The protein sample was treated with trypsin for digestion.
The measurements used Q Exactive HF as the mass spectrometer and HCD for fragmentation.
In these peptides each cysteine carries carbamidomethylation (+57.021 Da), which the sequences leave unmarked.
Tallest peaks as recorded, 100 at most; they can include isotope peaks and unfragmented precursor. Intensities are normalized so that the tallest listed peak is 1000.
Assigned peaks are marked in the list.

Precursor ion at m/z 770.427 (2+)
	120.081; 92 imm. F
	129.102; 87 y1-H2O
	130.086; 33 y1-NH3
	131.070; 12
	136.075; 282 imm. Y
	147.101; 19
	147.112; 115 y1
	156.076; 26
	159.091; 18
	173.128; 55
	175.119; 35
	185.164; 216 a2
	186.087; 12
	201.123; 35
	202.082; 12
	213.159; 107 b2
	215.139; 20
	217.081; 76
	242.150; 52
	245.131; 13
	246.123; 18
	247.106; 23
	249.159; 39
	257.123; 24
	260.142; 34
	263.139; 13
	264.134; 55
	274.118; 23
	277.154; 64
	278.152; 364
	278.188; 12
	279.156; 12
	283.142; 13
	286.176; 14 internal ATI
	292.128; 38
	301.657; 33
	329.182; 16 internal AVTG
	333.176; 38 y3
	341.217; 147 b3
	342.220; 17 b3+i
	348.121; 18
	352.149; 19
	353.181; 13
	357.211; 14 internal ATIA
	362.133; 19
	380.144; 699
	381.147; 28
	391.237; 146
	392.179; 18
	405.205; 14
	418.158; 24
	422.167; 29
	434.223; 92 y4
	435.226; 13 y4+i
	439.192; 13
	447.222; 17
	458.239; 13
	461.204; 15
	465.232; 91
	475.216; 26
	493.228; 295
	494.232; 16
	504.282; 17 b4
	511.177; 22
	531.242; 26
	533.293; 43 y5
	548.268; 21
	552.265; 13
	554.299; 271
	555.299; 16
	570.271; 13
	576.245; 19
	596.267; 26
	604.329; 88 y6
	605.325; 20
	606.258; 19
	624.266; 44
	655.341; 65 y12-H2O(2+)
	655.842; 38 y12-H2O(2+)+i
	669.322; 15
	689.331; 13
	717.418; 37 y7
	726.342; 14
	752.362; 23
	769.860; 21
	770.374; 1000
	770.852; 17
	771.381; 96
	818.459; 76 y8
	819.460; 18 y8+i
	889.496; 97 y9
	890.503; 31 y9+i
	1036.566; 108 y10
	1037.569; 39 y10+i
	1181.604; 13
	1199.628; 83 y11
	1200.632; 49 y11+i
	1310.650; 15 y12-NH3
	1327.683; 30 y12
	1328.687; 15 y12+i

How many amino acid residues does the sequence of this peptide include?
Its length is 14 residues.

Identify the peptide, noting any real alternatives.
VIQYFATIAVTGEK
Match probability: 99%
Alternative assignments: none found

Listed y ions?
y1, y3, y4, y5, y6, y7, y8, y9, y10, y11 and y12.

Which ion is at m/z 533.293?
The signal at m/z 533.293 corresponds to y5, namely the last 5 residues (VTGEK), charge 1+.

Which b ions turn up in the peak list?
b2, b3 and b4.

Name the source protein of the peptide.
Myosin-1 (Myh1, Q5SX40), residues 192 to 205.